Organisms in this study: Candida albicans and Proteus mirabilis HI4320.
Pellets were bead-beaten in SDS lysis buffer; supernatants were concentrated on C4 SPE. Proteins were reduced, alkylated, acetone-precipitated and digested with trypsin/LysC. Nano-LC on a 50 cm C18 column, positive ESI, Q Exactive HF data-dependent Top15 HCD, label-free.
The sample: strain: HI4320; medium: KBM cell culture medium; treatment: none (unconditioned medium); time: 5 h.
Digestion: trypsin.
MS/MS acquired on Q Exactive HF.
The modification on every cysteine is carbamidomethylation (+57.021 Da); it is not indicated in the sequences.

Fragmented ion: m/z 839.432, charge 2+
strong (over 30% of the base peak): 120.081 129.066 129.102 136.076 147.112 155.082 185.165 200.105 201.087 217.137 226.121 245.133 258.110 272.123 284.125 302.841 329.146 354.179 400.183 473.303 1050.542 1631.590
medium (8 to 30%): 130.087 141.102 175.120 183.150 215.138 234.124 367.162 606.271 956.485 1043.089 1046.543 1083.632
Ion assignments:
147.112	y1+ +K
473.303	y4+ +NVL
129.066	b2+ +GA
258.110	b3+ +E
329.146	b4+ +A
400.183	b5+ +A
129.102	y1-H2O+
130.087	y1-NH3+
272.123	int AEA
Assignment: GAEAAM[+15.9949]TALEMINVLK
How sure: 0.65
Lower-ranked matches: GAEAAMTALEM[+15.9949]INVLK (0.25)
Observed mass: 1676.849 Da